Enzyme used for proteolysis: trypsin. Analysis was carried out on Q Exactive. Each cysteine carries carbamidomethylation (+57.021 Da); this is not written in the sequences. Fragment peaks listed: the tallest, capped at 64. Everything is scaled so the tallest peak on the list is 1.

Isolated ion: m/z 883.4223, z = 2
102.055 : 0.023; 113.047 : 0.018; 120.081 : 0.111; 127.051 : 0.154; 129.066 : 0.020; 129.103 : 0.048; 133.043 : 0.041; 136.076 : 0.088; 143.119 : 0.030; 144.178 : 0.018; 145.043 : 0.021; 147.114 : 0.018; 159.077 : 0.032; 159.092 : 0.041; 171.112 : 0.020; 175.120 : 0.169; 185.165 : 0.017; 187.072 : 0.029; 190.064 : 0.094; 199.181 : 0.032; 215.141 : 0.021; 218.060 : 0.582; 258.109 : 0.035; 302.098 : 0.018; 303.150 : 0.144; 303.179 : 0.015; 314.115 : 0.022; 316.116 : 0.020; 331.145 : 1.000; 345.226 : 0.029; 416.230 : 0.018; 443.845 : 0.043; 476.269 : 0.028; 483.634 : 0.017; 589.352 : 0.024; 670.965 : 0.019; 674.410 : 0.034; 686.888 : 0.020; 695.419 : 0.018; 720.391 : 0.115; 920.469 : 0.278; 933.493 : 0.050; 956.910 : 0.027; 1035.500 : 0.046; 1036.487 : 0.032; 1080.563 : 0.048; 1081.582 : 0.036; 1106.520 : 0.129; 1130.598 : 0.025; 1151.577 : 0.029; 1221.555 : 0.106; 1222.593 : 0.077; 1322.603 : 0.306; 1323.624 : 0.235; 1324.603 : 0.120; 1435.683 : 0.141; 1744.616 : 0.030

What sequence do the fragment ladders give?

Precursor at m/z 883.4223 and 2+, hence neutral mass 1764.830 Da.

y series from the C-terminal end, starting value H2O + H+ (19.018):
y1 175.120: +156.102 = R
y3 345.226: +170.106 = possibly A + V, or G + L/I (order not shown)
y4 476.269: +131.043 = M
y5 589.352: +113.083 = L/I
y6 720.391: +131.039 = M
y8 920.469: +200.078 = possibly A + E (order not shown)
y9 1035.500: +115.031 = D
y10 1106.520: +71.020 = A
y11 1221.555: +115.035 = D
y12 1322.603: +101.048 = T
y13 1435.683: +113.080 = L/I
Delta mass, final y ion to intact peptide (MH+): 330.15 = a gap of unknown composition

b ions: N-terminus first, starting mass one proton (1.007):
b2 218.060: +217.053 = possibly C(+57.02) + G (order not shown)
b3 331.145: +113.085 = L/I

Together the steps give [217.053]LLTDAD[200.078]MLM[170.106]R, with each open stretch written as its mass. L is written for L/I.

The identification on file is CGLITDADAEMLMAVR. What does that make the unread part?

C[+57.0215]G weighs 217.052, for the gap of 217.053.
AE weighs 200.080, for the gap of 200.078.
AV weighs 170.106, for the gap of 170.106.
Calculated mass 1764.821 Da; observed 1764.830 Da.

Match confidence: 99%
Peak labels:
331.145: b3+
218.060: b2+
1322.603: y12+
920.469: y8+
175.120: y1+
303.150: a3+
1435.683: y13+
1106.520: y10+
720.391: y6+
1221.555: y11+
190.064: a2+
1035.500: y9+
133.043: a1+
258.109: internal ADA
159.077: internal DA-CO
143.119: internal GL-CO
345.226: y3+
187.072: internal DA
476.269: y4+
589.352: y5+
102.055: immonium E
215.141: internal IT
316.116: internal DAE
171.112: internal GL
302.098: internal DAD